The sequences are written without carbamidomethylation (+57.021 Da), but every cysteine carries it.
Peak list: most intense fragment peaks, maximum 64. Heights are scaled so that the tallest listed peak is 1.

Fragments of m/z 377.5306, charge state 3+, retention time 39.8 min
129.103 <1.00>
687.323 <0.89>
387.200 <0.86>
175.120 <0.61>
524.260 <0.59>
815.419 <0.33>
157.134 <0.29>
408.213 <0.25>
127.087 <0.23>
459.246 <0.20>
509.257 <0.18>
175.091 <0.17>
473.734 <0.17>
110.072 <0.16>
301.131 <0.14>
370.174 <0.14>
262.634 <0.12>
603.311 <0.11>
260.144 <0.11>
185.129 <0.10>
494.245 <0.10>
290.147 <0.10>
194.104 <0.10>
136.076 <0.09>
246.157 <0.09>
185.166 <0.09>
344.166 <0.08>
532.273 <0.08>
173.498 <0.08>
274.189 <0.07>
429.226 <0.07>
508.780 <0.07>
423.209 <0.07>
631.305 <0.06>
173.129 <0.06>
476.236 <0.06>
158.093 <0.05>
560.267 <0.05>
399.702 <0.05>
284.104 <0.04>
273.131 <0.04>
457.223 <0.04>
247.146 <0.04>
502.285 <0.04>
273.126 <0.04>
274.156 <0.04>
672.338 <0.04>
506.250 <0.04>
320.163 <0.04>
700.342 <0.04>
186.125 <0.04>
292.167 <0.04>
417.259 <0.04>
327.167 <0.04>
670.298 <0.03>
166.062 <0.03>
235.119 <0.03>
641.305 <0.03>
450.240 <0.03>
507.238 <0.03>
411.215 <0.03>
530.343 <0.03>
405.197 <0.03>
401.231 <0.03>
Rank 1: LAMKYHPDR, probability 99%
Modified residues: none
Molecular formula: C50H79N15O13S
Theoretical neutral mass: 1129.5702 Da
Backbone bonds with an ion: 8 of 8
Precursor neutral mass: 1129.570 Da
Residues whose order the peaks leave open: none
Peaks accounted for: immonium H (110.072) | immonium Y (136.076) | a2 (157.134) | y1-17 (158.093) | y1 (175.120) | b2 (185.129) | y3^2 (194.104) | HP internal (235.119) | MK internal (260.144) | y4^2 (262.634) | y2 (290.147) | KY internal (292.167) | YH internal (301.131) | y5^2 (344.166) | y3-17 (370.174) | y3 (387.200) | y6-17^2 (399.702) | y6^2 (408.213) | MKY internal (423.209) | KYH internal (429.226) | y7^2 (473.734) | AMKY internal (494.245) | y4-18 (506.250) | y4-17 (507.238) | y8^2 (509.257) | y4 (524.260) | MKYH internal (560.267) | y5-17 (670.298) | y5 (687.323) | y6 (815.419)

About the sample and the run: The peptides come from proteins digested with trypsin. Fragmentation: HCD.